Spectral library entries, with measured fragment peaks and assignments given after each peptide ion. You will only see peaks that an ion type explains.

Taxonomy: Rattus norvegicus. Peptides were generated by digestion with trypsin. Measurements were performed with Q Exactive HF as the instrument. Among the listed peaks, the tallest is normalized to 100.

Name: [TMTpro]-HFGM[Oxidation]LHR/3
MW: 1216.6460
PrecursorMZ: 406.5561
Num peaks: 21
110.07 96 imm(H)
120.08 100 imm(F)
158.09 6 y1-17
175.12 36 y1
221.64 28 b1^2+
295.15 6 y2-17
305.21 28 whole tag
312.18 16 y2
414.28 32 a1
425.26 14 y3
442.27 69 b1
508.30 18 y4-64
561.35 11 a2
565.32 68 y5-64
589.34 7 b2
629.32 11 y5
646.36 22 b3
712.39 40 y6-64
729.40 4 b4-64
776.39 3 y6
793.40 6 b4
P(correct): 99%